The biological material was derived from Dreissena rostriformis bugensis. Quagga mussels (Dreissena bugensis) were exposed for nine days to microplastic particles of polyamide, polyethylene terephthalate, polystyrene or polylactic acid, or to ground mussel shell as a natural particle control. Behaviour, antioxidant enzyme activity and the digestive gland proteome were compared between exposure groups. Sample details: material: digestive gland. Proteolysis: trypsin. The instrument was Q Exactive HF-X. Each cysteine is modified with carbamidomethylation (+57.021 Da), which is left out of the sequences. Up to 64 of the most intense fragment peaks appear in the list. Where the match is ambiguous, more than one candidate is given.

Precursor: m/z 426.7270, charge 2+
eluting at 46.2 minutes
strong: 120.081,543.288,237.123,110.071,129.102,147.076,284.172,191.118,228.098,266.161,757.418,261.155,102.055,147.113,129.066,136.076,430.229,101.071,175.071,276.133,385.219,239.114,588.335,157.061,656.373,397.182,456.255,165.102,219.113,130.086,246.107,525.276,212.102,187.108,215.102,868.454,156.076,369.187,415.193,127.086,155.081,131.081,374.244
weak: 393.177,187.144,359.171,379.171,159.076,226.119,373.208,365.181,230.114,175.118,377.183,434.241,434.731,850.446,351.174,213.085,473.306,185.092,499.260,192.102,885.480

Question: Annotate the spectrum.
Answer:
147.113 → y1+ +K
261.155 → y2+ +N
374.244 → y3+ +I
473.306 → y4+ +V
588.335 → y5+ +D
129.102 → y1-H2O+
130.086 → y1-NH3+
237.123 → a2+
136.076 → Imm-Y

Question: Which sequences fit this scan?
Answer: TYDVINK
How sure: very high, 99%

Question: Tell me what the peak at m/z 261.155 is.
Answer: Ion y2+ is the peak at m/z 261.155: the last 2 residues (NK), charge 1+.

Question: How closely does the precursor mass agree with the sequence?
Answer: The calculated value is m/z 426.7267, and the resulting error is +0.7 ppm.

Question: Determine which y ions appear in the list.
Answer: y1, y2, y3, y4 and y5.